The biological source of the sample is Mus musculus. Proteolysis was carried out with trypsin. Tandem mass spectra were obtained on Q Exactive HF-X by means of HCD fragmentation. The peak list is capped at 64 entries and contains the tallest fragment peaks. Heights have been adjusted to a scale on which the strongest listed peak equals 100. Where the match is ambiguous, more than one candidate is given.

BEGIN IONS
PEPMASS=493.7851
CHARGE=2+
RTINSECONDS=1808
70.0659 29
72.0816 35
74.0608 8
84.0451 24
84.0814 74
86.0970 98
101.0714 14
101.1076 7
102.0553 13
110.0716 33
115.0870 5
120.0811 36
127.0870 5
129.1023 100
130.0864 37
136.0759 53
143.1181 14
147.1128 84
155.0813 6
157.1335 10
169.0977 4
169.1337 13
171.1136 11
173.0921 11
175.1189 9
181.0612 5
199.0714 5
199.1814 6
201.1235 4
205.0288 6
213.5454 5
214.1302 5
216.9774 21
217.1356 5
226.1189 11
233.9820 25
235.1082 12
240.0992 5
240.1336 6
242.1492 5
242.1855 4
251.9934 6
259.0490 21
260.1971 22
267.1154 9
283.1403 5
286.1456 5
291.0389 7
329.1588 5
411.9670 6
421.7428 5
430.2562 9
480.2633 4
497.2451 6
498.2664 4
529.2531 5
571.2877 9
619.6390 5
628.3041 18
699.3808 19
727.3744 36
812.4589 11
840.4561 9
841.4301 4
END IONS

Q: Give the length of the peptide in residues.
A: Residue count: 9.

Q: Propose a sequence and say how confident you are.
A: GRDIEGVIK (99%)

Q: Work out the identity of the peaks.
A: 72.0816 -> immonium V, 84.0451 -> immonium E-H2O, 84.0814 -> immonium K-NH3, 86.0970 -> immonium L/I, 101.1076 -> immonium K, 102.0553 -> immonium E, 129.1023 -> y1-H2O, 130.0864 -> y1-NH3, 147.1128 -> y1, 214.1302 -> b2, 242.1855 -> y2-H2O, 260.1971 -> y2, 286.1456 -> b5 2+, 329.1588 -> b3, 571.2877 -> b5, 628.3041 -> b6, 699.3808 -> a7, 727.3744 -> b7, 812.4589 -> a8, 840.4561 -> b8